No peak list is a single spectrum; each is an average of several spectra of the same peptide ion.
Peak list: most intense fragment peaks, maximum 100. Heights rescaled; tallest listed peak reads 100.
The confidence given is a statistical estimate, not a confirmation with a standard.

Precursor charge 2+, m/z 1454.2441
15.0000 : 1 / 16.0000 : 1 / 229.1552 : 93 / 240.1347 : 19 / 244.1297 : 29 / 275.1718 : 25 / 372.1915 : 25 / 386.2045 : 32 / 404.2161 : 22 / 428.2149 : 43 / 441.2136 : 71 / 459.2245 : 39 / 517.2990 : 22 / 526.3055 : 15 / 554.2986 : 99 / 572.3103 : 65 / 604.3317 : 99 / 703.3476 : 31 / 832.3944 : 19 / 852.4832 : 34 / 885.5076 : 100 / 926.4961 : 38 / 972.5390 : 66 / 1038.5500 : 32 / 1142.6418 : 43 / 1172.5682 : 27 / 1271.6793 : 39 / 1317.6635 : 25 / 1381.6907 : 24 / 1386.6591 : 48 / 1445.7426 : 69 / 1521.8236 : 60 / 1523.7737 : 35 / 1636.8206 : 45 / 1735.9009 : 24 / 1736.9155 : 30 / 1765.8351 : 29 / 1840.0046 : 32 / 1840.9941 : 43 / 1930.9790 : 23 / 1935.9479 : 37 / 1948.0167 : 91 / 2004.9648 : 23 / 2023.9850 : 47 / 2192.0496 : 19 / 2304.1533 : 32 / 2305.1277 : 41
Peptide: Q[Gln->pyro-Glu]FLSLMEKPDVDHIEGLSPAISIEQK [very strong, 99%]
Mods: cyclisation to pyroglutamate on Q1
Monoisotopic mass: 2906.4736 Da
Share of listed intensity explained: 72%
From protein: UvrABC system protein A (uvrA, P0A698)
Organism: Escherichia coli
Stretches of unproven order: Q1-L3, P9-D10, V11-D12, H13-I14, G16-L17, P19-I21, Q25-K26
Peak labels: 275.17 y2; 404.22 y3; 517.30 y4; 604.33 y5; 885.51 y8; 972.54 y9; 1142.64 y11; 1521.82 y14; 1735.90 y16; 1948.02 y18; 1038.55 y19^2+; 372.19 b3; 459.22 b4; 572.31 b5; 703.35 b6; 832.39 b7; 1172.57 b10; 1386.66 b12; 1636.82 b14; 1765.84 b15; 1935.95 b17; 2304.15 b21; 386.20 y3-H2O; 1930.98 y18-NH3; 441.21 b4-H2O; 554.30 b5-H2O; 2004.96 b18-H2O; 1445.74 p-NH3^2+; 1736.92 y16 M+1; 2305.13 b21 M+1

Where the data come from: organism=Escherichia coli. The experiment used HCD for fragmentation.